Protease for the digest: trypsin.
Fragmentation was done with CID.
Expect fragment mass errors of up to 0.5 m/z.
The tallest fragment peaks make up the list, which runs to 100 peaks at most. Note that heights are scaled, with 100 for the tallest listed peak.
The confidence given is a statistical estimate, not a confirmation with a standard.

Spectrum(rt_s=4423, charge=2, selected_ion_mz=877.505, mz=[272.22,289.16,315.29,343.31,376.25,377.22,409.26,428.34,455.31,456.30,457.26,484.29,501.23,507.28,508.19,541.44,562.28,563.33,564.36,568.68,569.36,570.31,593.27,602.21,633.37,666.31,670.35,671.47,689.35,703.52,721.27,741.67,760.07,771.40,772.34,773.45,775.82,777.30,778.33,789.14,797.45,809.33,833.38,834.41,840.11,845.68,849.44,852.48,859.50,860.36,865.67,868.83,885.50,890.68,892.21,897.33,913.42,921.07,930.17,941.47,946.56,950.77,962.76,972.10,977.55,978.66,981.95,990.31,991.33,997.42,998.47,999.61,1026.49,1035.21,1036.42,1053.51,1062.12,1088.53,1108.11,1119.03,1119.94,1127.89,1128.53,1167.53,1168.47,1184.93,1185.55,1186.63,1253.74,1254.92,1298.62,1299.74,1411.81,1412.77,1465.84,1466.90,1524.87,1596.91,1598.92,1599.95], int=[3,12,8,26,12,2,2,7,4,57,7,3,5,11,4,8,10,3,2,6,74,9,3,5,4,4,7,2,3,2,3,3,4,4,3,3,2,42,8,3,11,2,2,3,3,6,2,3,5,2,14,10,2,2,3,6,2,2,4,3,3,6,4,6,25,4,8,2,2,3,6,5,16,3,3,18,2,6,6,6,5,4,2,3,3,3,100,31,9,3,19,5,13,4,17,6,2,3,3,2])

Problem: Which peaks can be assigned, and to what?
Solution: 1185.55 [y10], 569.36 [b3], 456.30 [b2], 777.30 [y6], 1186.63 [y10 M+1], 343.31 [b1], 977.55 [b7], 1298.62 [y11], 1465.84 [b11], 1411.81 [y12], 289.16 [y2], 1253.74 [b9], 570.31 [b3 M+1], 541.44 [a3], 315.29 [a1], 778.33 [y6 M+1], 457.26 [b2 M+1], 428.34 [a2], 1466.90 [b11 M+1], 1088.53 [y9], 1299.74 [y11 M+1], 501.23 [y4], 1412.77 [y12 M+1], 978.66 [b7 M+1], 593.27 [y10(2+)], 1167.53 [y10-H2O], 1254.92 [b9 M+1]

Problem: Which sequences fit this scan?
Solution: (tmt)-LIIPPVDYLPDNR
Match probability: 99%

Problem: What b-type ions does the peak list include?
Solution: b1, b2, b3, b7, b9 and b11.

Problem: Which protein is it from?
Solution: USP6 N-terminal-like protein (USP6NL, Q92738), residues 722 to 734.

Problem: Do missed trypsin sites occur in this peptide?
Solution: None were missed.